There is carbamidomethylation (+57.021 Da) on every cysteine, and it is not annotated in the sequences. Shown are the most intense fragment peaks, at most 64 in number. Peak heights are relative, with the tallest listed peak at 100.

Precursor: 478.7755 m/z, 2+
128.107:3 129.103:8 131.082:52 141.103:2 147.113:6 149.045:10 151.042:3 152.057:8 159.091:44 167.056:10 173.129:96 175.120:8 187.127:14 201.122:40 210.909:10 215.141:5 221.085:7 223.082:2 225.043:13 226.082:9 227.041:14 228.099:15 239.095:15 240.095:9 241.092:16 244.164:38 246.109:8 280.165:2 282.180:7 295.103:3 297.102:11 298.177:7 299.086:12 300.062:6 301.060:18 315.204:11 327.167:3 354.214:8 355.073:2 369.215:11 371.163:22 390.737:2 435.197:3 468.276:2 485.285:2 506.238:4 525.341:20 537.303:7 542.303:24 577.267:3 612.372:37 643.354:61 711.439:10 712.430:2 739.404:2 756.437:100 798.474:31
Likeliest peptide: SASVSPLAPK (confidence 0.99)
Modifications: none
Chemical formula: C42H73N11O14
Calculated mass: 955.5338 Da
Explained intensity: 30%
Bond coverage: 7 of 9
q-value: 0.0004
Protein: Arginine biosynthesis bifunctional protein ArgJ (argJ, Q57AV8)
Species: Brucella abortus
Measured neutral mass: 955.536 Da
Order not fixed by the main ion series: S1-A2, P6-L7
Assigned peaks:
147.113  y1
244.164  y2
315.204  y3
525.341  y5
612.372  y6
711.439  y7
798.474  y8
246.109  b3
129.103  y1-H2O
298.177  y3-NH3
390.737  y8-H2O++
228.099  b3-H2O
327.167  b4-H2O
131.082  a2
282.180  int PLA
369.215  int SPLA

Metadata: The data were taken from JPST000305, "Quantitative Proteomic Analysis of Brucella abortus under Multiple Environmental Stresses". The sample under study is from Brucella abortus. Cells were washed, sonicated in lysis buffer, then proteins were reduced, alkylated and trypsin-digested in solution. Nano-LC C18, 195 min gradient, Q Exactive HF, data-dependent top-15 HCD, label-free quantification with Proteome Discoverer/SEQUEST. Experimental condition: strain: 104-M; material: cells. Proteins were subjected to digestion with trypsin.